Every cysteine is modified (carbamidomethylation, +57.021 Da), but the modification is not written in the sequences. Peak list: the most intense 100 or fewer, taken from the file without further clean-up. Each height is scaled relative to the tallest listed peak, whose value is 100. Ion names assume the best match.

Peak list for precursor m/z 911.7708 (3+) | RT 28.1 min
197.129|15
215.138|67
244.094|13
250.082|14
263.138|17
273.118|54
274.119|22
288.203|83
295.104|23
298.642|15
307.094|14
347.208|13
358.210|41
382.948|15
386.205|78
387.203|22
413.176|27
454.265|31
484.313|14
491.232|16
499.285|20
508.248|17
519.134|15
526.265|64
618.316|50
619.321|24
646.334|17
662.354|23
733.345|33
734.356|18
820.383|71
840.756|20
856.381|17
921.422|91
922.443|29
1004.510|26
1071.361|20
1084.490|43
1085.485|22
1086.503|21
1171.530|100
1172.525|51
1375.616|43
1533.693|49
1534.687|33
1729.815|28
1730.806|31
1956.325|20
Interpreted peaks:
mz,ion
288.203,y2 +LR
618.316,y5 +QSD
733.345,y6 +D
820.383,y7 +S
921.422,y8 +T
1084.490,y9 +Y
1171.530,y10 +S
1375.616,y12 +GF
1533.693,y14 +GT
1729.815,y16 +PV
273.118,b3 +ASN
386.205,b4 +L
499.285,b5 +I
662.354,b6 +Y
1004.510,b9 +VDQ
358.210,a4
197.129,internal-PV
244.094,internal-DQ
263.138,internal-YV
274.119,b3 iso1
619.321,y5 iso1
1085.485,y9 iso1
1172.525,y10 iso1
1534.687,y14 iso1
1730.806,y16 iso1
Possible sequences: {"ASNLIYVDQPVGTGFSYTSDQSDLR": 0.99}
Modifications: none
Formula: C119H181N31O43
Bond coverage: 14 of 24
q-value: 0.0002
Observed mass: 2732.291 Da
Stretches of unproven order: A1-N3, V7-Q9, P10-V11, G12-T13, G14-F15, Q21-D23, L24-R25

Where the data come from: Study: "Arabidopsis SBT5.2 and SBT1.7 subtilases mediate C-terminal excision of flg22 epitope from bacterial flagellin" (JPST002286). Recorded for this sample: organism: Arabidopsis thaliana; strain: Columbia; material: native 2D gel piece of submerged culture medium; genotype: wild type; medium: B5 liquid medium with 1% sucrose; extract: in-gel Lys-C/trypsin digest. Enzyme used for proteolysis: trypsin. Measured on Q Exactive (HCD).